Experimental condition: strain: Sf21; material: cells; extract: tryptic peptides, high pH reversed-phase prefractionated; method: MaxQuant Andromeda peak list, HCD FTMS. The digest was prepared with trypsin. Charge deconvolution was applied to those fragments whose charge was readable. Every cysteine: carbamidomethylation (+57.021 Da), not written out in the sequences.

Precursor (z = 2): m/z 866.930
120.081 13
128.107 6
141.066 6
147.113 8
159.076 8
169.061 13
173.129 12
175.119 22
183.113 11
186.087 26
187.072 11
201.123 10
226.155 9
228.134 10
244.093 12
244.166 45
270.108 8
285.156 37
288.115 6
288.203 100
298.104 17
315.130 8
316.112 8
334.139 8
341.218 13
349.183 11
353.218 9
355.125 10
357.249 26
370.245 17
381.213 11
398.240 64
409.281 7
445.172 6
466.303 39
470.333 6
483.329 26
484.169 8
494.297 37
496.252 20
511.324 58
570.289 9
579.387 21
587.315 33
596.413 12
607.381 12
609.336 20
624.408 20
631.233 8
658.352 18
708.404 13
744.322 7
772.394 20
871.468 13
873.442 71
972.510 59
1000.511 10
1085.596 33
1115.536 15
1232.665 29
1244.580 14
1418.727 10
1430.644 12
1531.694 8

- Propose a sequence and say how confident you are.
  ANEGEFLVTNAPSDLR (99%)

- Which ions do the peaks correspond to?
  120.081 immonium F, 159.076 int. EG-CO, 169.061 b2-NH3, 173.129 int. VT-CO, 175.119 y1, 183.113 int. VT-H2O, 186.087 b2, 187.072 int. EG, 201.123 int. VT, 244.093 int. NE, 288.203 y2, 298.104 b3-NH3, 315.130 b3, 316.112 int. EGE, 334.139 int. GEF, 355.125 b4-NH3, 484.169 b5-NH3, 570.289 y5-NH3, 587.315 y5, 631.233 b6-NH3, 658.352 y6, 744.322 b7-NH3, 772.394 y7, 873.442 y8, 972.510 y9, 1085.596 y10, 1232.665 y11, 1418.727 y13

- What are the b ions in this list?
  b2 and b3.